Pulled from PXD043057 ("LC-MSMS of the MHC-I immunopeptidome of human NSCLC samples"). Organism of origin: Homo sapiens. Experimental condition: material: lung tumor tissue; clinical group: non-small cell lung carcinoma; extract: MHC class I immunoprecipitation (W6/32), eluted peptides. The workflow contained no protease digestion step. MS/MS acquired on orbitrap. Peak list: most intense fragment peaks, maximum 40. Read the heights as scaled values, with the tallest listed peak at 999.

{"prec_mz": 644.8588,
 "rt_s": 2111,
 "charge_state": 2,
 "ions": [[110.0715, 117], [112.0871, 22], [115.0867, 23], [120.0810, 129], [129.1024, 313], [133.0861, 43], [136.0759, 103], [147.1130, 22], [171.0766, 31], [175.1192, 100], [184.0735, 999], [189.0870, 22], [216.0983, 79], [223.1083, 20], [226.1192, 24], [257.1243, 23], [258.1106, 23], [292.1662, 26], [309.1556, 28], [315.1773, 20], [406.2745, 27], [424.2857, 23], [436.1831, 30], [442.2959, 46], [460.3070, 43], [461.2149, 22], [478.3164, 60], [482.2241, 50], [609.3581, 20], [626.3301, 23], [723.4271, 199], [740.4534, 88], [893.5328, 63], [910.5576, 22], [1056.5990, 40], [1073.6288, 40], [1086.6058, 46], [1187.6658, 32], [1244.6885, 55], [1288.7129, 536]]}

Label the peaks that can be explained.
prec: 1288.7129
y6-NH3: 723.4271
imm. Y: 136.0759
y1: 175.1192
y6: 740.4534
b2: 216.0983
y8-NH3: 893.5328
y9-NH3: 1056.5990
y9: 1073.6288
y10: 1187.6658
b4: 436.1831
y8: 910.5576
imm. R-NH3: 112.0871

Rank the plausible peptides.
TNYGIPQRALR (prob. 99%)

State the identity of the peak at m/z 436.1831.
The peak at m/z 436.1831 is the ion b4, which here means the first 4 residues (TNYG), charge 1+.